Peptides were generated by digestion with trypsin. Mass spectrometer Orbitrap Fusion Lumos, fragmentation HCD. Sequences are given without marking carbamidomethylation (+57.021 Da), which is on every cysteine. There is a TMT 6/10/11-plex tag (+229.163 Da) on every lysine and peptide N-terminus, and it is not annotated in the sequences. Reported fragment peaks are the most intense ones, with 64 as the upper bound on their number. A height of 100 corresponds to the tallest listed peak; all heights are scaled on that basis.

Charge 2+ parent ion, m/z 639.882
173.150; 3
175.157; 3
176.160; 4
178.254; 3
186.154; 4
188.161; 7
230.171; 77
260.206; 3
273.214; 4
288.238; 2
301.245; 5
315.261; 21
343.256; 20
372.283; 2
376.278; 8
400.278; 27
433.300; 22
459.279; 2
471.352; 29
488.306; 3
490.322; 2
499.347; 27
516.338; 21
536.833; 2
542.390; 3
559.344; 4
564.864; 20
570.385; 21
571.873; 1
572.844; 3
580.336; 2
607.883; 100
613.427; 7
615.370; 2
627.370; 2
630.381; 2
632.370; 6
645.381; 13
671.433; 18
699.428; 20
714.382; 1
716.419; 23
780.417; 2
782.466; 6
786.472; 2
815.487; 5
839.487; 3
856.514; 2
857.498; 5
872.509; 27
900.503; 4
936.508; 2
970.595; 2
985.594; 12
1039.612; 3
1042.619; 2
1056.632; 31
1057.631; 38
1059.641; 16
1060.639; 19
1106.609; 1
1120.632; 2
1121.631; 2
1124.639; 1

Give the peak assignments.
y1 = 376.278 | y2 = 433.300 | y3 = 580.336 | y5 = 780.417 | y7 = 936.508 | b1 = 343.256 | b2 = 400.278 | b3 = 499.347 | b4 = 570.385 | b5 = 699.428 | y3-CH4SO = 516.338 | y4-CH4SO = 645.381 | y5-CH4SO = 716.419 | y6-CH4SO = 815.487 | y7-CH4SO = 872.509 | b6-CH4SO = 782.466 | b7-CH4SO = 839.487 | a1 = 315.261 | a2 = 372.283 | a3 = 471.352 | a4 = 542.390 | a5 = 671.433 | precursor-CH4SO 2+ = 607.883 | tag ion = 230.171

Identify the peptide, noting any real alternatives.
LGVAEM(ox)GK (99%)

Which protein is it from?
Carboxynorspermidine decarboxylase (Dhaf_1556, B8FP81), residues 69 to 76.

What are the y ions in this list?
y1, y2, y3, y5 and y7.

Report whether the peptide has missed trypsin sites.
It has none.

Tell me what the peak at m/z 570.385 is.
At m/z 570.385: b4, corresponding to the first 4 residues (LGVA), charge 1+.